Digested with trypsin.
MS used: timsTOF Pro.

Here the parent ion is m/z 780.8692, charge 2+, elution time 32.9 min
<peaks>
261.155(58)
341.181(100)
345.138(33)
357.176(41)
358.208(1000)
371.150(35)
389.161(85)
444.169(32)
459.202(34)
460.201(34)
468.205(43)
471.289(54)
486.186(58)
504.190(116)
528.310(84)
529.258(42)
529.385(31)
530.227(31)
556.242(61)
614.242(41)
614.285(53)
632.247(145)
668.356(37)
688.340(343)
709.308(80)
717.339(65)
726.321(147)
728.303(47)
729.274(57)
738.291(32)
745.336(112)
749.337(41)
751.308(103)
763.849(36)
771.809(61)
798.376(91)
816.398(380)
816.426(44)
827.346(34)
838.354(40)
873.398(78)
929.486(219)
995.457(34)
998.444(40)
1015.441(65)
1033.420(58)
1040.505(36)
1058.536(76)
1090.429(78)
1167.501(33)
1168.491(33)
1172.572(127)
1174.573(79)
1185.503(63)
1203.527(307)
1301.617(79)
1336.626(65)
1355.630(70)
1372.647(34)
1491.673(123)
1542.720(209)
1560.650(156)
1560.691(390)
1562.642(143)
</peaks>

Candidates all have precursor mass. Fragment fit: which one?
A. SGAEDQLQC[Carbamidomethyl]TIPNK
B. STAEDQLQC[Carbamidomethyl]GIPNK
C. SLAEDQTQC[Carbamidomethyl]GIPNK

Best fit: B

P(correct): 99%
Marked peaks:
261.155 → y2
341.181 → y3-NH3
357.176 → internal-DQL
358.208 → y3
371.150 → b4-H2O
389.161 → b4
444.169 → internal-AEDQ
459.202 → internal-LQC[Carbamidomethyl]G
471.289 → y4
486.186 → b5-H2O
504.190 → b5
528.310 → y5
614.242 → b6-H2O
632.247 → b6
688.340 → y6
717.339 → a7
728.303 → b7-NH3
745.336 → b7
816.398 → y7
873.398 → b8
929.486 → y8
1033.420 → b9
1040.505 → y9-NH3
1090.429 → b10
1172.572 → y10
1185.503 → b11-H2O
1203.527 → b11
1301.617 → y11
1355.630 → y12-NH3
1372.647 → y12